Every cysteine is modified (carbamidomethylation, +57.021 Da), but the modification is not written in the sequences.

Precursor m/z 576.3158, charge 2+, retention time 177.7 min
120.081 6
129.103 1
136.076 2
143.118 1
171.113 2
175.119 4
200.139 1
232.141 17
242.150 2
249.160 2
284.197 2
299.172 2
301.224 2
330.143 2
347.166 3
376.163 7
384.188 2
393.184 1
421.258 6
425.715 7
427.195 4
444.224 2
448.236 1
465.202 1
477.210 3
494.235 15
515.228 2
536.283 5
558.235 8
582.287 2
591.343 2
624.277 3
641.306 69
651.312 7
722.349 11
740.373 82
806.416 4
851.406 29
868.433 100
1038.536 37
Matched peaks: [(175.119, "y1 +R"), (393.184, "y2 +W(diox)"), (494.235, "y3 +T"), (641.306, "y4 +F"), (740.373, "y5 +V"), (868.433, "y6 +Q"), (1038.536, "y8 +GI"), (171.113, "b2 +LG"), (284.197, "b3 +I"), (376.163, "y2-NH3"), (477.210, "y3-NH3"), (624.277, "y4-NH3"), (851.406, "y6-NH3"), (425.715, "y6-H2O^2"), (143.118, "a2"), (242.150, "internal-IQ"), (299.172, "internal-GIQ"), (120.081, "immonium F")]
Putative peptide: LGIQVFTW(diox)R, probability 90%
Mods: dioxidation on W8
Error: +3.1 ppm
Bonds covered: 8 of 8
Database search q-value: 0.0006
Organism: Toxoplasma gondii
Measured neutral mass: 1150.617 Da

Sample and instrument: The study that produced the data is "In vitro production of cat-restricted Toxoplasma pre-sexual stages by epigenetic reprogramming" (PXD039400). The study's record names Homo sapiens and Toxoplasma gondii RH. Sample details: strain: RH AP2XII-1 mAID / AP2XI-2 mAID; material: infected human foreskin fibroblast cells; genotype: AP2XII-1 and AP2XI-2 conditional double knockdown (auxin-inducible degron); treatment: indole-3-acetic acid (AP2 depletion); time: 48 h; medium: DMEM with 10% fetal bovine serum. For digestion, trypsin was used. The instrument used was Q Exactive HF.